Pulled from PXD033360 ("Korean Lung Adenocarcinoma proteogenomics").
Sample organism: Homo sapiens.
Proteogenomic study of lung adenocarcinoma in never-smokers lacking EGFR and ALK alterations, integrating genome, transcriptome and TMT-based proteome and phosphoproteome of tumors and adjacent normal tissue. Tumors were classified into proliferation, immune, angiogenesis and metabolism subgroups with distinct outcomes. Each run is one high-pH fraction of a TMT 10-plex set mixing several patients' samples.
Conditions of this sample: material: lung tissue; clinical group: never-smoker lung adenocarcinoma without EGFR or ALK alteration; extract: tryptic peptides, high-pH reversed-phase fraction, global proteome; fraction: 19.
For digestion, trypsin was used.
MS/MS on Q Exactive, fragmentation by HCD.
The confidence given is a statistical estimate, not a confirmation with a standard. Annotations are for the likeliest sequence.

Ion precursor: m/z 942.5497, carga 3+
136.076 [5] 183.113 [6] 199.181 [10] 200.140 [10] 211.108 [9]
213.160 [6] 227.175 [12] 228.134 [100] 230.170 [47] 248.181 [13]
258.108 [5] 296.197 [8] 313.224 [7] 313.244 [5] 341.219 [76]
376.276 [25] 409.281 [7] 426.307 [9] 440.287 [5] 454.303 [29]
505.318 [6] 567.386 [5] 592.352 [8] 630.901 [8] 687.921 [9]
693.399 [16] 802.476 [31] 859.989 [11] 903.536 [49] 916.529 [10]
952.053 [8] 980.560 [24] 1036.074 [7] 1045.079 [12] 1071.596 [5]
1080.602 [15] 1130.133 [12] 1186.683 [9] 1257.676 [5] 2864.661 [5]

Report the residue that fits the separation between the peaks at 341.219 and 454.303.
The spacing comes out at 113.084. That corresponds to leucine or isoleucine (L/I), residue mass 113.084.

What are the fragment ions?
{"y1 +K(tmt)": 376.276, "y2 +E": 505.318, "y3 +S": 592.352, "y4 +T": 693.399, "y6 +PI": 903.536, "y7²⁺ +K(tmt)": 630.901, "y8²⁺ +N": 687.921, "y10²⁺ +TQ": 802.476, "y11²⁺ +D": 859.989, "y12²⁺ +I": 916.529, "y13²⁺ +A": 952.053, "y14²⁺ +G": 980.560, "y15²⁺ +E": 1045.079, "y16²⁺ +A": 1080.602, "y17²⁺ +V": 1130.133, "y18²⁺ +I": 1186.683, "b2 +LN": 228.134, "b3 +I": 341.219, "b4 +I": 454.303, "b5 +I": 567.386, "y15-H2O²⁺": 1036.074, "y16-H2O²⁺": 1071.596, "b2-NH3": 211.108, "a2": 200.140, "a3": 313.224, "a4": 426.307, "internal II-CO": 199.181, "internal IV": 213.160, "internal II": 227.175, "internal AEG": 258.108, "tag ion": 230.170}

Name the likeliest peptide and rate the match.
LNIIIVAEGAIDTQNK(tmt)PITSEK(tmt)
P(correct): 99%